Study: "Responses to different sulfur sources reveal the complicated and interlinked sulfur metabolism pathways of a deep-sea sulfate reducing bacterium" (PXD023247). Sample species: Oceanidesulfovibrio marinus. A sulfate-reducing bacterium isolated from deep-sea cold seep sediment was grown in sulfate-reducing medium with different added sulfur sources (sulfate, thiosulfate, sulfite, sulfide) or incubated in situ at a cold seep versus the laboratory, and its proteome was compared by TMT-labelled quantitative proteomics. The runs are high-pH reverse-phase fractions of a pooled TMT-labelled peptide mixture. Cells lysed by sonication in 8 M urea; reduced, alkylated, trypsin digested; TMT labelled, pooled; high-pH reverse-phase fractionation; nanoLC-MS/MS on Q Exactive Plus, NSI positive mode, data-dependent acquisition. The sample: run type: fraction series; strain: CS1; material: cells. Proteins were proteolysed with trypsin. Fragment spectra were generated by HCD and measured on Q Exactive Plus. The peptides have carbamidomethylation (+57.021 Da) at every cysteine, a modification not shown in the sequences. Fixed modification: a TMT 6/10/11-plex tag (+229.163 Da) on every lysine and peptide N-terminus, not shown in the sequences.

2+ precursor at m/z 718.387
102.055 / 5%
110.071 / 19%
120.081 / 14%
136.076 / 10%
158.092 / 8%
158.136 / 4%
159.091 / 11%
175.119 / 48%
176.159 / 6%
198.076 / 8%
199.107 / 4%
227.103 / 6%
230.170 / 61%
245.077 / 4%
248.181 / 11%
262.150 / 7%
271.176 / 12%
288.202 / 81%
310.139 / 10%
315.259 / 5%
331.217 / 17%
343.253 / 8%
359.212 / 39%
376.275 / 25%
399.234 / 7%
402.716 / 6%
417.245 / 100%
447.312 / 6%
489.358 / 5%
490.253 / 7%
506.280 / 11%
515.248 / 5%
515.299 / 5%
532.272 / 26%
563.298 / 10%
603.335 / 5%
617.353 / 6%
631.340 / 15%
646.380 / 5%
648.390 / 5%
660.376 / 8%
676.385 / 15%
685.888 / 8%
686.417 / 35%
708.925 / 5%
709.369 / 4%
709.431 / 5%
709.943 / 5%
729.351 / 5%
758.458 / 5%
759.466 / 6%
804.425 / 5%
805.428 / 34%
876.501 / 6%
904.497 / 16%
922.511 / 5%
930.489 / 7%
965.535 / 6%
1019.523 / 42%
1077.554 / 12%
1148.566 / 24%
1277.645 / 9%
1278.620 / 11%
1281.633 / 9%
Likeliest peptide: EFGIEVN(+0.98)EIR [almost certain]
Elemental formula: C61[13C]4H103N14[15N]O21; Monoisotopic mass: 1434.7557 Da; Share of listed intensity explained: 67%; Source protein: Small ribosomal subunit protein uS3 (rpsC, A0A6P1ZF95); Position in protein: 97-106; Protein's organism: Oceanidesulfovibrio marinus; Observed mass: 1434.759 Da; Residues whose order the peaks leave open: none
Fragment ions: 102.055 [imm(E)]; 120.081 [imm(F)]; 158.092 [y1-NH3]; 175.119 [y1]; 230.170 [whole tag]; 245.077 [N(+0.98)E internal]; 271.176 [y2-NH3]; 288.202 [y2]; 331.217 [a1]; 359.212 [b1]; 399.234 [y3-H2O]; 417.245 [y3]; 506.280 [b2]; 515.248 [y4-NH3]; 532.272 [y4]; 563.298 [b3]; 631.340 [y5]; 648.390 [a4]; 676.385 [b4]; 805.428 [b5]; 876.501 [a6]; 904.497 [b6]; 930.489 [y8]; 1019.523 [b7]; 1077.554 [y9]; 1148.566 [b8]